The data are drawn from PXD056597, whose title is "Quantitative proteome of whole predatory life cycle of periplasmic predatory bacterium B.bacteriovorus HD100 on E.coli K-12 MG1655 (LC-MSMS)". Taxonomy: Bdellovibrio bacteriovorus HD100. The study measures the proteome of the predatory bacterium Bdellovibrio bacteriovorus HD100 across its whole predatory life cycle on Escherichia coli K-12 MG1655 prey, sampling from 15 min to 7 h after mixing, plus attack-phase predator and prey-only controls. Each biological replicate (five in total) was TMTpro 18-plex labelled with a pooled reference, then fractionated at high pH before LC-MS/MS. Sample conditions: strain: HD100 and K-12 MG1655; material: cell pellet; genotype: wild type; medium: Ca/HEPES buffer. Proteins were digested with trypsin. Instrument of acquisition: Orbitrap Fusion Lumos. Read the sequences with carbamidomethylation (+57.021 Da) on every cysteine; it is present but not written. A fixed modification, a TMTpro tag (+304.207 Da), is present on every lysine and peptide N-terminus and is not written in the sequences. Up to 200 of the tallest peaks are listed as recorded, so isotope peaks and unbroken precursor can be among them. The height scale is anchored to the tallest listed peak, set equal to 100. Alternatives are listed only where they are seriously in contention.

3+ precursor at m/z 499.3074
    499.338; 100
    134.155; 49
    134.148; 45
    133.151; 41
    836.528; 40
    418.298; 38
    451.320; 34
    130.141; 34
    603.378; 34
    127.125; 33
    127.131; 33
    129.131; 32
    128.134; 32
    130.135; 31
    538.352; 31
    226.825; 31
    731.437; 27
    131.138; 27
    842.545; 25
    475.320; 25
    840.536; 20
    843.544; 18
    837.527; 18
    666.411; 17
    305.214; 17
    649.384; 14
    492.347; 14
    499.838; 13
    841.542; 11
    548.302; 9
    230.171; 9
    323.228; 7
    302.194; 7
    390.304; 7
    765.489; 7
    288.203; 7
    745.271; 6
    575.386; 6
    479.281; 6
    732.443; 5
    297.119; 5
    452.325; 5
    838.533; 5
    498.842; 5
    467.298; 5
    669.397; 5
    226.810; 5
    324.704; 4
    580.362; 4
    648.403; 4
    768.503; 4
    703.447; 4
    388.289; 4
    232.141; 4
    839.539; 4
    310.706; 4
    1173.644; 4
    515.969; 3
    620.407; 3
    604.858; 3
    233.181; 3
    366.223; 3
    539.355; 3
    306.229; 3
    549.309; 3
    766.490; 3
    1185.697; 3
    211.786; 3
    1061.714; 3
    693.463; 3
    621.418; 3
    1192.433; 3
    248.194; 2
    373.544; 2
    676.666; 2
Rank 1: IGQQVQSK
Match probability: 99%
Modifications: only the fixed ones; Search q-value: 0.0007; Source protein: Uracil phosphoribosyltransferase (Bd1532, Q6MMU1); Taxon: Bdellovibrio bacteriovorus; Neutral mass: 1494.900 Da; Order not fixed by the main ion series: none
Peak identities:
reporter ion: 127.13
reporter ion: 127.13
reporter ion: 128.13
reporter ion: 129.13
reporter ion: 130.14
reporter ion: 130.14
reporter ion: 131.14
reporter ion: 133.15
reporter ion: 134.15
reporter ion: 134.16
intact tag: 305.21
y3-18^2+: 324.70
a1: 390.30
b1: 418.30
y1: 451.32
y1 M+1: 452.33
b2: 475.32
y2: 538.35
y2 M+1: 539.36
a3: 575.39
b3: 603.38
y3-18: 648.40
y3-17: 649.38
y3: 666.41
a4: 703.45
b4: 731.44
b4 M+1: 732.44